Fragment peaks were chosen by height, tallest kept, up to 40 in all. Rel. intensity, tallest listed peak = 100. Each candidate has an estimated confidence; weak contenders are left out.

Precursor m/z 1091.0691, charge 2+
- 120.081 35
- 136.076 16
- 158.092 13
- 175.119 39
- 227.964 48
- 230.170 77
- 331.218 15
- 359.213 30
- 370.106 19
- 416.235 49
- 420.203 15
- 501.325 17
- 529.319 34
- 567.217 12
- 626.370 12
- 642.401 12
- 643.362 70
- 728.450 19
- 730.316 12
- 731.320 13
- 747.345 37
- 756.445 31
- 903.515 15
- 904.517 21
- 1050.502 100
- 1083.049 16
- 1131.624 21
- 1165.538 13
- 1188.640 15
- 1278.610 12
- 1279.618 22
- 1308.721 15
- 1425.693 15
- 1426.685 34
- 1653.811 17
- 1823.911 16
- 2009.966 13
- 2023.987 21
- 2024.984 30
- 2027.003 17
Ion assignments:
120.081,imm(F)
158.092,y1-NH3+
175.119,y1+
230.170,tag ion
331.218,a1+
359.213,b1+
416.235,b2+
420.203,y3+
501.325,a3+
529.319,b3+
643.362,b4+
728.450,a5+
730.316,y6-NH3+
747.345,y6+
756.445,b5+
903.515,b6+
1050.502,y9+
1131.624,b8+
1165.538,y10+
1188.640,b9+
1278.610,y11+
1425.693,y12+
Possible identities: {"[TMT6plex]-EGINIFLDGFVPTENMR": 0.99}
PTMs: a TMT 6/10/11-plex tag on the N-terminus
Molecular formula: C95[13C]4H154N23[15N]O29S
Precursor error: +4.5 ppm
Share of listed intensity explained: 66%
Backbone bonds with an ion: 12 of 16
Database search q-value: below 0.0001
Organism: Drosophila melanogaster
Precursor neutral mass: 2180.124 Da
Stretches of unproven order: F10-V11, P12-E14, N15-M16

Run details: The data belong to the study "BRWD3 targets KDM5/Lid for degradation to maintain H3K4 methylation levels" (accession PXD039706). The sample was obtained from Drosophila melanogaster. Conditions of this sample: material: embryos; time: 18-24 h after egg laying; extract: anti-HA immunoprecipitation; mixed conditions: BRWD3-HA IP and Oregon-R control IP, 3 replicates each. The proteins underwent trypsin digestion. How were the spectra acquired? On Orbitrap Fusion, using HCD.